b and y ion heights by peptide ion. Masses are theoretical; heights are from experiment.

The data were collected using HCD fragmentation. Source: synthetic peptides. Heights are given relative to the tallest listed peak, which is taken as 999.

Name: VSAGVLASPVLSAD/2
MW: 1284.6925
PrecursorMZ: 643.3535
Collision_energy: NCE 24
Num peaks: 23
134.045 279 y1+
187.108 106 b2+
205.082 991 y2+
258.145 26 b3+
292.114 733 y3+
315.166 415 b4+
405.198 507 y4+
414.235 744 b5+
504.266 46 y5+
527.319 450 b6+
598.356 741 b7+
601.319 990 y6+
685.388 287 b8+
688.351 999 y7+
759.388 199 y8+
782.441 58 b9+
872.472 335 y9+
881.509 618 b10+
971.541 22 y10+
994.593 374 b11+
1028.562 19 y11+
1081.625 189 b12+
1186.631 21 y13+

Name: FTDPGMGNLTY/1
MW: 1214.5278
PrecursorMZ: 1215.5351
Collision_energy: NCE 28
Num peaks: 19
182.081 3 y1+
249.123 6 b2+
283.129 25 y2+
364.150 33 b3+
396.213 8 y3+
461.203 8 b4+
510.256 6 y4+
518.225 65 b5+
567.277 15 y5+
649.265 238 b6+
698.318 28 y6+
706.286 135 b7+
755.339 29 y7+
820.329 237 b8+
852.392 999 y8+
933.413 394 b9+
967.419 82 y9+
1034.461 186 b10+
1068.467 7 y10+

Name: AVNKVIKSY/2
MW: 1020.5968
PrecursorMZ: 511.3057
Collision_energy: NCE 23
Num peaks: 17
171.113 360 b2+
182.081 610 y1+
269.113 872 y2+
285.156 174 b3+
377.253 86 b7++
397.208 376 y3+
413.251 203 b4+
420.769 427 b8++
426.253 999 y7++
475.787 122 y8++
510.292 303 y4+
512.319 473 b5+
609.361 542 y5+
625.403 636 b6+
737.456 300 y6+
753.498 452 b7+
851.499 746 y7+

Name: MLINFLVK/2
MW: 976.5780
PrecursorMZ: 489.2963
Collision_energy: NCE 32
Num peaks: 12
147.113 115 y1+
245.132 353 b2+
246.181 111 y2+
358.216 24 b3+
359.265 75 y3+
423.776 15 y7++
472.259 25 b4+
506.334 118 y4+
619.327 11 b5+
620.377 349 y5+
733.461 999 y6+
846.545 426 y7+

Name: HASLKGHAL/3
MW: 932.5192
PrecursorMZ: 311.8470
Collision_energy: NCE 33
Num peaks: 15
132.102 246 y1+
203.139 56 y2+
209.103 999 b2+
296.135 346 b3+
297.672 18 b6++
340.198 63 y3+
363.219 17 y7++
366.201 99 b7++
397.219 82 y4+
401.720 20 b8++
409.219 35 b4+
525.314 71 y5+
537.314 9 b5+
594.336 137 b6+
725.430 9 y7+

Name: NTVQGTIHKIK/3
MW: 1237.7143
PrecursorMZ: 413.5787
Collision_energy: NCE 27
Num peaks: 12
147.113 356 y1+
216.098 340 b2+
260.197 157 y2+
263.179 131 y4++
388.292 154 y3+
398.756 557 y7++
462.785 654 y8++
512.319 999 y9++
525.351 243 y4+
562.843 351 y10++
739.482 60 y6+
796.504 457 y7+

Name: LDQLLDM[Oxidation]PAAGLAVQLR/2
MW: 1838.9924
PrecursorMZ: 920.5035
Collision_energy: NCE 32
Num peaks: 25
175.119 55 y1+
229.118 69 b2+
288.203 40 y2+
357.177 489 b3+
416.262 98 y3+
470.261 192 b4+
498.303 31 y10++
515.330 74 y4+
571.821 13 y11++
583.345 38 b5+
586.367 109 y5+
698.372 47 b6+
699.451 32 y6+
742.419 5 y14++
756.473 207 y7+
827.510 138 y8+
845.407 41 b7+
898.547 65 y9+
995.600 999 y10+
1013.497 5 b9+
1084.534 8 b10+
1142.635 142 y11+
1257.662 232 y12+
1370.746 132 y13+
1483.830 26 y14+

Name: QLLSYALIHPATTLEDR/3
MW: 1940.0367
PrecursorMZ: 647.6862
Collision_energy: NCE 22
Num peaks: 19
175.119 75 y1+
242.150 282 b2+
290.146 27 y2+
355.234 157 b3+
451.733 117 y8++
520.262 222 y9++
532.273 25 y4+
576.804 157 y10++
633.346 397 y11++
668.865 999 y12++
734.368 32 y6+
750.396 670 y13++
789.451 177 b7+
793.912 972 y14++
805.405 26 y7+
850.454 980 y15++
902.458 340 y8+
906.996 46 y16++
1039.517 63 y9+

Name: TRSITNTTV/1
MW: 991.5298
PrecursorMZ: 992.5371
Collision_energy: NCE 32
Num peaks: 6
258.156 696 b2+
345.188 418 b3+
535.272 197 y5+
673.363 321 b6+
774.410 258 b7+
875.458 999 b8+